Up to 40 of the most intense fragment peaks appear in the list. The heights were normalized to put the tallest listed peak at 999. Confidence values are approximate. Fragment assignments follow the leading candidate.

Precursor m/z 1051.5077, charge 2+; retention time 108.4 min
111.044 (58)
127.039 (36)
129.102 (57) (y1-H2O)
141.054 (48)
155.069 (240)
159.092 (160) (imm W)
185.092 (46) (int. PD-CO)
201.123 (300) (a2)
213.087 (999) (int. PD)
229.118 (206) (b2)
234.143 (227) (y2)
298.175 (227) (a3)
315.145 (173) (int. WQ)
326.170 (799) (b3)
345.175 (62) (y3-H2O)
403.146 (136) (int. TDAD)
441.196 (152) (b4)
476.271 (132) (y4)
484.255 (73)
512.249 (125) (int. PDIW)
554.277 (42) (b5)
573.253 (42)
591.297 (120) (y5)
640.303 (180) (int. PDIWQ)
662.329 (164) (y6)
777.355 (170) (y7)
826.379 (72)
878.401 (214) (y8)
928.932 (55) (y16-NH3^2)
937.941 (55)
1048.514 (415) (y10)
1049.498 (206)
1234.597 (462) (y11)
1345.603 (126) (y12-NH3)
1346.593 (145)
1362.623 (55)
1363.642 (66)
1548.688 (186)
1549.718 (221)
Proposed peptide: DIPDIWQWGITDADLESK 99%
Elemental formula: C95H140N22O32 | Theoretical neutral mass: 2101.0004 Da | Precursor error: +0.2 ppm | Bonds covered: 12 of 17 | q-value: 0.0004 | Measured neutral mass: 2101.001 Da | Order not shown by the fragments: D1-I2, W6-Q7, G9-I10, L15-E16, S17-K18

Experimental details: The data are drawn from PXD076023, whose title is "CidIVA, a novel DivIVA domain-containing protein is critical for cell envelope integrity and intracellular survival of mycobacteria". Digestion protease: trypsin. MS instrument: orbitrap | fragmentation: HCD.